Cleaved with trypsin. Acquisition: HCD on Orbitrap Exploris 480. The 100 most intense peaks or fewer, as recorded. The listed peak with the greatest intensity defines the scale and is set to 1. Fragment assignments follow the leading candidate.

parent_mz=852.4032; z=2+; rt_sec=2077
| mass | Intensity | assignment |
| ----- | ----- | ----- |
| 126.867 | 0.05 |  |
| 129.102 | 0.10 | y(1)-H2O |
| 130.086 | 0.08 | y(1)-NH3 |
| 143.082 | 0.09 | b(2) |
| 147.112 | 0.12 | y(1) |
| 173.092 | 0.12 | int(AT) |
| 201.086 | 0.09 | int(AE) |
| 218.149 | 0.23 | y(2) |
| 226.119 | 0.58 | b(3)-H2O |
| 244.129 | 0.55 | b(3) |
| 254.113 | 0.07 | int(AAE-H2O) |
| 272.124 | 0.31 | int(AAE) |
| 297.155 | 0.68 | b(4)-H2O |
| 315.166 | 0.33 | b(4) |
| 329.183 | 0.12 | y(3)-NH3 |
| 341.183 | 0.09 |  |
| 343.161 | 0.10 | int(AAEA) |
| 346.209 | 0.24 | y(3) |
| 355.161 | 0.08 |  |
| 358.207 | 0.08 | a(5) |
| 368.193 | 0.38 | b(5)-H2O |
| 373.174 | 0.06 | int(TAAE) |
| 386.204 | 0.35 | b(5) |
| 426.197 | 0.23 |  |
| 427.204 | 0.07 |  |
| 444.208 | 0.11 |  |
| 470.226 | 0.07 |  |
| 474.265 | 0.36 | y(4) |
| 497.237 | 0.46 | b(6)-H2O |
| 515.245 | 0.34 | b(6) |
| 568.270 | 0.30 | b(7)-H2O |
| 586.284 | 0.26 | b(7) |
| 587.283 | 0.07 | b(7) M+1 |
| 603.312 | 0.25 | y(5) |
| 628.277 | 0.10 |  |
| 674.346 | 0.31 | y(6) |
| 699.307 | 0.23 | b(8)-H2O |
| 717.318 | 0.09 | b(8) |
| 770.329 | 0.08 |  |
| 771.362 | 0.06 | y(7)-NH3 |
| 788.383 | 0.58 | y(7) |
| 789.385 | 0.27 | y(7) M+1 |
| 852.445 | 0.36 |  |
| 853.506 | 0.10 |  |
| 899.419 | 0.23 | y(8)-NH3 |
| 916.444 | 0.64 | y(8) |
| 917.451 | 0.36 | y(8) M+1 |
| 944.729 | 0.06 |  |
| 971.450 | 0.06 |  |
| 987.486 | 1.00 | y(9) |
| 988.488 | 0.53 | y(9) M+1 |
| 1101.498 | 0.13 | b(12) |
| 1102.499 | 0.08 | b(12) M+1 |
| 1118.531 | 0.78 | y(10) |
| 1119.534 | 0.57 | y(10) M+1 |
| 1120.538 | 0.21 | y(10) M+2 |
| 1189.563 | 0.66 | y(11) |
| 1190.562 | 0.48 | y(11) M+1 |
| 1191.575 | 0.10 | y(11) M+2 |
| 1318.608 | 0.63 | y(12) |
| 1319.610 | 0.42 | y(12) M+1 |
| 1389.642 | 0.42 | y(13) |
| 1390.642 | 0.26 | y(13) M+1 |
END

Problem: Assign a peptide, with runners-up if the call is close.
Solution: AATAAEAMAQNAEQQAK
Estimated probability: 99%

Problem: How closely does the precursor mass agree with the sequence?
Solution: Error in ppm: -1.5 (calculated m/z 852.4045).

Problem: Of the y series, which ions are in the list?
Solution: y1, y2, y3, y4, y5, y6, y7, y8, y9, y10, y11, y12 and y13.

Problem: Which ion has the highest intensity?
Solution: The signal at m/z 987.486 is annotated y(9): the last 9 residues (AQNAEQQAK), charge 1+.